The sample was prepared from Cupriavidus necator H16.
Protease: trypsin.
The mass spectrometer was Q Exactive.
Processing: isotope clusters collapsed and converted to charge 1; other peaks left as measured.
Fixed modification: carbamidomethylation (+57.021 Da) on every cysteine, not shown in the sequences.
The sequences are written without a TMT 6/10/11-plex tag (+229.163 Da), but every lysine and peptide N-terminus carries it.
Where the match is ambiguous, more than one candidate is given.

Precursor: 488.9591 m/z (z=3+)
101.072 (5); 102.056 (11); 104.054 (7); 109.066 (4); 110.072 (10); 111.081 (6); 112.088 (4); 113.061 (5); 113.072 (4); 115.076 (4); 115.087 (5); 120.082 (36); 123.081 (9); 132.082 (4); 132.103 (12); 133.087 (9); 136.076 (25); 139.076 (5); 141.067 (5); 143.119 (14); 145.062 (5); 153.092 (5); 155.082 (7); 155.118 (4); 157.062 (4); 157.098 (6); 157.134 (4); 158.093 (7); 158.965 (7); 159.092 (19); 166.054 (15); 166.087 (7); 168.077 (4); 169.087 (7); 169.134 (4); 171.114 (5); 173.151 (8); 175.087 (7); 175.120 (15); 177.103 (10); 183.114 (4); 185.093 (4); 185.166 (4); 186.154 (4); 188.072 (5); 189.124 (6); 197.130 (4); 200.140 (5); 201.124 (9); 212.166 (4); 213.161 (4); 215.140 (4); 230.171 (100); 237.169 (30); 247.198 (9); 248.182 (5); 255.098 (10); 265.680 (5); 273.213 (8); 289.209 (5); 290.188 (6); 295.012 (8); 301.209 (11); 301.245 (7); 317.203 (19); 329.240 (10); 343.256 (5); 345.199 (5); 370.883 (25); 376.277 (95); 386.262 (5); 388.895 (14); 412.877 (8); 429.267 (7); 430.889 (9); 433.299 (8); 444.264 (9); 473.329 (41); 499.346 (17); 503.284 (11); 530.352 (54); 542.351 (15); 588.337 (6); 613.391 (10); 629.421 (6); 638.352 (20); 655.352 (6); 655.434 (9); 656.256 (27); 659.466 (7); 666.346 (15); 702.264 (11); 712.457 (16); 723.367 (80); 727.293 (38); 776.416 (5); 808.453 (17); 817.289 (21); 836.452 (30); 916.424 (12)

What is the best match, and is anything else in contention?
SWYGLVGPK [99%]

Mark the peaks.
230.171 [intact tag], 376.277 [y1], 723.367 [b4], 530.352 [y3], 473.329 [y2], 237.169 [y2(2+)], 836.452 [b5], 136.076 [imm. Y], 638.352 [a3], 159.092 [imm. W], 317.203 [b1], 808.453 [a5], 666.346 [b3], 503.284 [b2], 629.421 [y4], 265.680 [y3(2+)], 289.209 [a1]

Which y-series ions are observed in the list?
y1, y2, y3 and y4.

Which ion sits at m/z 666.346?
That's b3 at m/z 666.346, in other words the first 3 residues (SWY), charge 1+.

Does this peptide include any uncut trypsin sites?
Zero missed sites.